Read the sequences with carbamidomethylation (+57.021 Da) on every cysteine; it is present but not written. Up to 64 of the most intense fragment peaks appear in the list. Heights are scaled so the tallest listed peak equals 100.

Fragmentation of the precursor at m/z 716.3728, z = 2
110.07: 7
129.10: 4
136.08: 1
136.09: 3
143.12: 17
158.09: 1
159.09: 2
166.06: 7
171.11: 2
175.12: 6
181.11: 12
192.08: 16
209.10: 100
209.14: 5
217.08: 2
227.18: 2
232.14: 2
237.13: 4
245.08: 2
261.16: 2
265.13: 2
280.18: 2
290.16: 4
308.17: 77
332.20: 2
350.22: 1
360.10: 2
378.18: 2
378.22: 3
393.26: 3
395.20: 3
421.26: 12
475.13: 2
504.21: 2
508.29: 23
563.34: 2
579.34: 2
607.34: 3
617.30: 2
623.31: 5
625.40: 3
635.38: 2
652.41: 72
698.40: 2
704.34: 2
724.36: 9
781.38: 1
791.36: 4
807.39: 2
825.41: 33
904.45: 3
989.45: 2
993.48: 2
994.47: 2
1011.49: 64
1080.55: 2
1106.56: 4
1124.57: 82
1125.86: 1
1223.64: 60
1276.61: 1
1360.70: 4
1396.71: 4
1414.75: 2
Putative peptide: AHVLWTTDIYGR, very high
PTMs: none; Elemental formula: C66H98N18O18; Backbone bonds with an ion: 11 of 11; Order not shown by the fragments: none
Peak assignments:
110.07	Imm-H
136.08	Imm-Y
158.09	y1-NH3
159.09	Imm-W
175.12	y1
181.11	a2
209.10	b2
209.14	int. HV-CO
217.08	int. TD
232.14	y2
237.13	int. HV
280.18	a3
290.16	b3-H2O
308.17	b3
350.22	int. HVL
378.18	y3-NH3
393.26	a4
395.20	y3
421.26	b4
504.21	int. WTTD
508.29	y4
579.34	a5
607.34	b5
623.31	y5
724.36	y6
807.39	y7-H2O
825.41	y7
993.48	y8-H2O
994.47	y8-H2O iso1
1011.49	y8
1106.56	y9-H2O
1124.57	y9
1223.64	y10
1360.70	y11
Probably mixed in: GIDEDDLLEDKLSGSNNANK, 3+, precursor 716.34. Ions: b2 171.11, y7 704.34, y8 791.36, y9 904.45, y12 1276.61

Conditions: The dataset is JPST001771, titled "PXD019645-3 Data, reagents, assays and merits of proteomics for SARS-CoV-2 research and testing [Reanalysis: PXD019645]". Conditions of this sample: material: cells. Protein cleavage by trypsin. The experiment used Orbitrap Fusion Lumos as its mass spectrometer.